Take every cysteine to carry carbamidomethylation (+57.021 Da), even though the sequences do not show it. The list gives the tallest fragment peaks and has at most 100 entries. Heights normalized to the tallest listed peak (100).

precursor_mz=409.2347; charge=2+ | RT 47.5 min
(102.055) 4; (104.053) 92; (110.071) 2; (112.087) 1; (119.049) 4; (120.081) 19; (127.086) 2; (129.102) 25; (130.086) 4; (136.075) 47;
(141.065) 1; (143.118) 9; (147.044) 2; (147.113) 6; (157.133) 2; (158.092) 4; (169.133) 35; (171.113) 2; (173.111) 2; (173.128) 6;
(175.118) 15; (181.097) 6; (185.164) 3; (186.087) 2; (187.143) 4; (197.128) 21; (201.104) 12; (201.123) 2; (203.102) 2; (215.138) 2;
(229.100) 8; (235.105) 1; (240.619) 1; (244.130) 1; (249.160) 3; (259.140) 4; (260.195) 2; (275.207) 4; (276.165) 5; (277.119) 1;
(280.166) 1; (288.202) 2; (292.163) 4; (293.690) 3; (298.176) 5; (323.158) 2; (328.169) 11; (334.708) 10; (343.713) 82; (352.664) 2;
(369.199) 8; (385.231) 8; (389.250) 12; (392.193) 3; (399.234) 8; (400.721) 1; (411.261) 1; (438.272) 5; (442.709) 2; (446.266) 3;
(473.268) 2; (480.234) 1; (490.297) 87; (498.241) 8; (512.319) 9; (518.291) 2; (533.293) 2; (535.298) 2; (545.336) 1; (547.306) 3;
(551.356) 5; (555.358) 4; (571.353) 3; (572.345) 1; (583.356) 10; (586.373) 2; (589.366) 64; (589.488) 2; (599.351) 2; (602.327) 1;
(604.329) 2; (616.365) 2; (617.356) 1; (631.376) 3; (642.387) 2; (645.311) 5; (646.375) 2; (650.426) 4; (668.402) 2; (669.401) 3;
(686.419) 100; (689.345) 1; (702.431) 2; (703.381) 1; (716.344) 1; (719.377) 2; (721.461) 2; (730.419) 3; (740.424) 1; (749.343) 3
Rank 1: MPVTITR, probability 99%
Mods: none; Share of listed intensity explained: 66%; Backbone bonds with an ion: 6 of 6; Measured neutral mass: 816.455 Da
Fragment ions:
175.118: y1
276.165: y2
389.250: y3
490.297: y4
589.366: y5
686.419: y6
343.713: y6++
229.100: b2
328.169: b3
158.092: y1-NH3
259.140: y2-NH3
473.268: y4-NH3
571.353: y5-H2O
572.345: y5-NH3
668.402: y6-H2O
334.708: y6-H2O++
201.104: a2
400.721: precursor-NH3++
169.133: internal PV-CO
173.128: internal VT-CO
187.143: internal TI-CO
197.128: internal PV
201.123: internal VT
215.138: internal TI
280.166: internal PVT-H2O
298.176: internal PVT
411.261: internal PVTI
104.053: imm(M)
112.087: imm(R-NH3)
Probably mixed in: RLELAFEGHR, charge 3, m/z 409.89; its peaks: y3 369.199, b3 399.234, y4 498.241, b4 512.319, b5 583.356, y5 645.311, y6 716.344, b6 730.419

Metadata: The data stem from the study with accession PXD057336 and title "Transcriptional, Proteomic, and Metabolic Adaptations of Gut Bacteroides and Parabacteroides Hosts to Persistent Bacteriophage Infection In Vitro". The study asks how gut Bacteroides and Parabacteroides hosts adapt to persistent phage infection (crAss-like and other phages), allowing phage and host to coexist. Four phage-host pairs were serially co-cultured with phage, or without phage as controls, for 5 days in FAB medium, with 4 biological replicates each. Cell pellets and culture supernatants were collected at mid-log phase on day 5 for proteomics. Peptides were generated by digestion with trypsin. Instrument used: Orbitrap Exploris 480. Fragmentation used: HCD.